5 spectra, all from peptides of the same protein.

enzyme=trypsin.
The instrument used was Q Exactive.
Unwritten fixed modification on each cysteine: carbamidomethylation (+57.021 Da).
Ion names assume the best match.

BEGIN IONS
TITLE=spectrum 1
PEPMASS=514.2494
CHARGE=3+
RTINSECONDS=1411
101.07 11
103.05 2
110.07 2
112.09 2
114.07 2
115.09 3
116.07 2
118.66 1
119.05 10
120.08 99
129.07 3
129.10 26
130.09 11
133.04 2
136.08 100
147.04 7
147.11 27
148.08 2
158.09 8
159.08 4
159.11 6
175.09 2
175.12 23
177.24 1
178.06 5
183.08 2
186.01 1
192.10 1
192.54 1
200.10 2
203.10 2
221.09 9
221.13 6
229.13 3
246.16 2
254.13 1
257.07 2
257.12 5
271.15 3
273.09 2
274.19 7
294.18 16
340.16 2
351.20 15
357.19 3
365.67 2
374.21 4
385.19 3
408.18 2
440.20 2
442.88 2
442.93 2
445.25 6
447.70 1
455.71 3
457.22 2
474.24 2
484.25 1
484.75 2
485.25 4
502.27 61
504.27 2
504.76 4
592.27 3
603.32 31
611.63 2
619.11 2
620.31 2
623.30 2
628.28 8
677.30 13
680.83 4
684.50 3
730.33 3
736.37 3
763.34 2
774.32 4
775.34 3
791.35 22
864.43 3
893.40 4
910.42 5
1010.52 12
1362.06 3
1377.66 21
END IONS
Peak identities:
175.12	y1+
246.16	y2+
374.21	y3+
445.25	y4+
502.27	y5+
603.32	y6+
864.43	y8+
1377.66	y13+
221.09	b2+
677.30	b6+
791.35	b7+
158.09	y1-NH3+
229.13	y2-NH3+
357.19	y3-NH3+
485.25	y5-NH3+
680.83	y13-NH3++
774.32	b7-NH3+
129.07	GA internal
159.08	TG internal
200.10	AQ internal
257.12	GAQ internal
271.15	GGR internal
457.22	GRQD internal
101.07	imm Q
112.09	imm R-NH3
120.08	imm F
136.08	imm Y
Likeliest peptide: YGGRQDNFTGAQAR [near certain, 99%]

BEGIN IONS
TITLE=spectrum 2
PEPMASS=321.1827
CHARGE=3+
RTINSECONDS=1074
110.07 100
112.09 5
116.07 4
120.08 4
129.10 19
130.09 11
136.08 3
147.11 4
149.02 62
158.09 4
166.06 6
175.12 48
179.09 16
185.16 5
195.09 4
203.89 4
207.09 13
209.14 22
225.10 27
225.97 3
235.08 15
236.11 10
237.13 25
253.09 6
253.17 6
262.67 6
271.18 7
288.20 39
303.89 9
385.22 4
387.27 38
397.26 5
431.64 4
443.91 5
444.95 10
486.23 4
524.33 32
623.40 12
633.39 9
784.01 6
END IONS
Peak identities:
175.12	y1+
288.20	y2+
387.27	y3+
524.33	y4+
262.67	y4++
623.40	y5+
158.09	y1-NH3+
271.18	y2-NH3+
207.09	SH-H2O internal
209.14	HV-CO internal
225.10	SH internal
237.13	HV internal
112.09	imm R-NH3
Likeliest peptide: NSHVHVIR [near certain, 99%]

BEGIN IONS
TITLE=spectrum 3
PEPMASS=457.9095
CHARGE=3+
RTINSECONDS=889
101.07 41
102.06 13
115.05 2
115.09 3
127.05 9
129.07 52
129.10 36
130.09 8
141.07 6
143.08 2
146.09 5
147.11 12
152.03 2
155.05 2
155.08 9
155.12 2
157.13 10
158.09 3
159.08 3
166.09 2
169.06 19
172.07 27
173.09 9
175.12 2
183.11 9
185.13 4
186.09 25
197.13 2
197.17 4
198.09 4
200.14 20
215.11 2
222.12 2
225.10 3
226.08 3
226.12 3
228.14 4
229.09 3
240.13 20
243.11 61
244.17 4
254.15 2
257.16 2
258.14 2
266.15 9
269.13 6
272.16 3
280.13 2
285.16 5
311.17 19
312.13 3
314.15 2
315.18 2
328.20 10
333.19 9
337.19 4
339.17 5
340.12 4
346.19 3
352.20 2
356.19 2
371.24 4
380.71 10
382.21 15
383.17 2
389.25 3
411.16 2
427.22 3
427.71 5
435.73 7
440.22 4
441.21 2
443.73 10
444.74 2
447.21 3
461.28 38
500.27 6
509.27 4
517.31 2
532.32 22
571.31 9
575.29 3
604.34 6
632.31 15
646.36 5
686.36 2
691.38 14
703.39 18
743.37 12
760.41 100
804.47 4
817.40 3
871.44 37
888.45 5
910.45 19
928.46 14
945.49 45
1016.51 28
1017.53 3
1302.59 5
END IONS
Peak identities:
147.11	y1+
461.28	y4+
532.32	y5+
646.36	y6+
703.39	y7+
352.20	y7++
760.41	y8+
380.71	y8++
444.74	y9++
945.49	y10+
129.07	b2+
243.11	b3+
129.10	y1-H2O+
130.09	y1-NH3+
315.18	y6-NH3++
686.36	y7-NH3+
743.37	y8-NH3+
871.44	y9-NH3+
435.73	y9-H2O++
928.46	y10-NH3+
225.10	b3-H2O+
226.08	b3-NH3+
339.17	b4-NH3+
101.07	a2+
215.11	a3+
115.05	GG internal
141.07	GT-H2O internal
157.13	LA-CO internal
158.09	GQ-CO internal
159.08	GT internal
172.07	GN internal
185.13	LA internal
186.09	GQ internal
200.14	NL-CO internal
228.14	NL internal
229.09	GGN internal
285.16	GNL internal
314.15	AGQG internal
Likeliest peptide: AGNLAGQGGNAGTRK [near certain, 99%]

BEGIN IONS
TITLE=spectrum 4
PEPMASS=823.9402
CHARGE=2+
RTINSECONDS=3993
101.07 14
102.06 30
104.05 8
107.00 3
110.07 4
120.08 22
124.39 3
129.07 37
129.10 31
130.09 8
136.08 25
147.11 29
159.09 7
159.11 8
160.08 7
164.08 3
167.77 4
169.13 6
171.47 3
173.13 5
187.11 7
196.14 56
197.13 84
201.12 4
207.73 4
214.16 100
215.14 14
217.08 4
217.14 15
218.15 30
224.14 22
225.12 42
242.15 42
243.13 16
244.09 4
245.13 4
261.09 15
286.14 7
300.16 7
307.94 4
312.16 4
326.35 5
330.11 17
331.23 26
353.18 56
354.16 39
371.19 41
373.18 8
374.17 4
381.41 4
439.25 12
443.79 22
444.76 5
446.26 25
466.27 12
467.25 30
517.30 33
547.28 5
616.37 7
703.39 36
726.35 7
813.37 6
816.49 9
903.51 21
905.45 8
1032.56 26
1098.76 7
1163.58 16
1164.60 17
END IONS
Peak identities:
147.11	y1+
218.15	y2+
331.23	y3+
446.26	y4+
517.30	y5+
616.37	y6+
703.39	y7+
816.49	y8+
903.51	y9+
1032.56	y10+
1163.58	y11+
242.15	b2+
371.19	b3+
129.10	y1-H2O+
130.09	y1-NH3+
201.12	y2-NH3+
224.14	b2-H2O+
225.12	b2-NH3+
353.18	b3-H2O+
354.16	b3-NH3+
466.27	b4-H2O+
467.25	b4-NH3+
726.35	b6-H2O+
813.37	b7-H2O+
101.07	a1+
214.16	a2+
159.11	SV-CO internal
187.11	SV internal
215.14	IE-CO internal
217.08	ES internal
217.14	IM-CO internal
243.13	IE internal
245.13	IM internal
261.09	ME internal
286.14	VAD internal
300.16	ADL internal
374.17	EIM internal
102.06	imm E
104.05	imm M
Likeliest peptide: QIEIMESISVADLAK [near certain, 99%]

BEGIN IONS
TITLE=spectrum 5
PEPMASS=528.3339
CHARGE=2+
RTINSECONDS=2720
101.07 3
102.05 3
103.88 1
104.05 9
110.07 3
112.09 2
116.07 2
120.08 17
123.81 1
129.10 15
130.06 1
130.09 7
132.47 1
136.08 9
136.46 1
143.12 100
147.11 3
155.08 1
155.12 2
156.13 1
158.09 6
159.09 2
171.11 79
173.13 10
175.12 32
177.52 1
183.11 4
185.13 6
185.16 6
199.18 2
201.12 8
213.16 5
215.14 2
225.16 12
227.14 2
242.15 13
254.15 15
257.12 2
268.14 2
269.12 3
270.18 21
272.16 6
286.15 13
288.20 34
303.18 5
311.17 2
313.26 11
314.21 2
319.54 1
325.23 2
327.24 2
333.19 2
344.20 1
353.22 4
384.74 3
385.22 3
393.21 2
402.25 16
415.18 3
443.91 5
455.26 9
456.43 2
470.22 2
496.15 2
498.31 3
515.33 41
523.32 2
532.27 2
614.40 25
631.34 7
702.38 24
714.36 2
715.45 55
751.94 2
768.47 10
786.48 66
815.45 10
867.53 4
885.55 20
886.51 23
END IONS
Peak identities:
175.12	y1+
303.18	y2+
402.25	y3+
515.33	y4+
614.40	y5+
715.45	y6+
786.48	y7+
885.55	y8+
171.11	b2+
270.18	b3+
158.09	y1-NH3+
286.15	y2-NH3+
385.22	y3-NH3+
498.31	y4-NH3+
768.47	y7-H2O+
384.74	y7-H2O++
867.53	y8-H2O+
523.32	b6-H2O+
143.12	a2+
173.13	TV-CO internal
183.11	TV-H2O internal
185.16	IV-CO internal
201.12	TV internal
213.16	IV internal
254.15	VAT-H2O internal
272.16	VAT internal
314.21	TVI internal
101.07	imm Q
112.09	imm R-NH3
Likeliest peptide: GIVATVIVQR [near certain, 99%]
Looks chimeric with: AVAIAVEDIR (2+, m/z 528.81): b3+ 242.15, y2+ 288.20, y4+ 532.27, y5+ 631.34, y6+ 702.38

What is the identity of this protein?
Translation initiation factor IF-2 (infB, A0AAE6IRQ9, Treponema phagedenis).

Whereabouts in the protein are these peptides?
AGNLAGQGGNAGTRK (160-174), YGGRQDNFTGAQAR (177-190), QIEIMESISVADLAK (301-315), GIVATVIVQR (570-579), NSHVHVIR (817-824).

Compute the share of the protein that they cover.
Of 896 residues, they cover 62 (7%).